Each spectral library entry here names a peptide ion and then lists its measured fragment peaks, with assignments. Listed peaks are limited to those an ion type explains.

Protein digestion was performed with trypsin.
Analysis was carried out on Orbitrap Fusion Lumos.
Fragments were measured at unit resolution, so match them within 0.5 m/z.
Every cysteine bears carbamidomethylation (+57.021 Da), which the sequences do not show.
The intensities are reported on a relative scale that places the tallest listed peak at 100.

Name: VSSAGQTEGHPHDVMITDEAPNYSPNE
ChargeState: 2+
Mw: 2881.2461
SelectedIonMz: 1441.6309
mz: [262.09, 342.16, 359.18, 446.31, 767.44, 802.37, 820.41, 824.17, 891.42, 926.51, 932.12, 936.46, 954.48, 996.76, 1032.19, 1080.72, 1117.43, 1137.81, 1160.57, 1188.61, 1303.67, 1374.74, 1402.70, 1432.89, 1533.72, 1646.85, 1729.91, 1747.83, 1862.89, 1928.99, 1963.93, 1991.97]
y: [13, 9, 75, 42, 15, 19, 100, 11, 23, 30, 27, 9, 54, 34, 57, 10, 7, 19, 10, 24, 50, 8, 41, 17, 49, 58, 15, 14, 51, 11, 8, 54]
annotation: ["y2", "y3-NH3", "y3", "y4", "b15(2+)", "y7-H2O", "y7", "b16(2+)", "y8", "a10", "b18(2+)", "b10-H2O", "b10", "b19(2+)", "b20(2+)", "b21(2+)", "y10-H2O", "b22(2+)", "a12", "b12", "b13", "a14", "b14", "prec-H2O(2+)", "b15", "b16", "b17-H2O", "b17", "b18", "y17", "a19", "b19"]
Posterior probability: 0.99

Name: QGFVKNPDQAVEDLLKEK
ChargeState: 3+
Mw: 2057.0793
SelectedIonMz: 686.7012
mz: [333.21, 387.27, 404.28, 517.32, 543.47, 630.42, 657.37, 681.05, 693.12, 745.48, 750.12, 819.08, 856.53, 874.50, 886.53, 937.33, 965.74, 973.60, 1044.68, 1085.63, 1172.73, 1384.80]
y: [9, 12, 9, 14, 15, 19, 24, 100, 13, 27, 16, 14, 16, 78, 10, 20, 15, 51, 31, 11, 17, 22]
annotation: ["b3", "y3-NH3", "y3", "y4", "b10(2+)", "y5", "b12(2+) or b6-NH3", "prec-H2O(3+)", "y12(2+)", "y6", "y13(2+)", "b15-H2O(2+)", "y7-H2O", "y7", "b8", "y16(2+)", "y17(2+)", "y8", "y9", "b10", "y10", "y12"]
Posterior probability: 0.99